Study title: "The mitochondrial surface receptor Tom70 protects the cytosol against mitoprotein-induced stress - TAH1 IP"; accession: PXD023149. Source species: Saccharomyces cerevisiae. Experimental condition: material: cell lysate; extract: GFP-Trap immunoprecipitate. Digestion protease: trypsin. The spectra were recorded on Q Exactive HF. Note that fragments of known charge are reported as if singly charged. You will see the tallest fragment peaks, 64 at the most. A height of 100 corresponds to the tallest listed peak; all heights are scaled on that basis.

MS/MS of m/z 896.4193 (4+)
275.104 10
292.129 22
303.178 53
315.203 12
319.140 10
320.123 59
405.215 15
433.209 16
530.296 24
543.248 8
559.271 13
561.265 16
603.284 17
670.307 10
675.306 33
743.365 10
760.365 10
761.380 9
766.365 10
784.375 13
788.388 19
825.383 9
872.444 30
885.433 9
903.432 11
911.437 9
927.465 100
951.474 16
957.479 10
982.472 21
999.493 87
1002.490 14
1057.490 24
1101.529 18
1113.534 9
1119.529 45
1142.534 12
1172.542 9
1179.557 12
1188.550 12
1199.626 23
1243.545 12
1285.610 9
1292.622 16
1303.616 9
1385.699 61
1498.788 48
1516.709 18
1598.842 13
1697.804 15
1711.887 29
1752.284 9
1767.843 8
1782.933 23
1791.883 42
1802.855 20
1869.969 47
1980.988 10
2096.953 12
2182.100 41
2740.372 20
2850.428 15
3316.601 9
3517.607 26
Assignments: y(2) +QR at 303.178 | y(4) +EE at 561.265 | y(5) +N at 675.306 | y(6) +L at 788.388 | y(8) +PN at 999.493 | y(10) +N(-17.03)M(+15.99) at 1243.545 | b(8) at 903.432 | b(13) at 1516.709 | b(16) 2+ +SAF at 911.437 | b(18) 2+ +YE at 1057.490 | y(4)-H2O at 543.248 | y(8)-NH3 at 982.472 | y(11)-CH4SO at 1292.622 | y(11)-NH3 2+ at 670.307 | b(8)-H2O at 885.433 | b(18)-NH3 at 2096.953
Matches:
1) ADAQQNKFNKDQQSAFYEILN(-17.03)M(+15.99)PNLNEEQR	40%
Observed mass: 3581.648 Da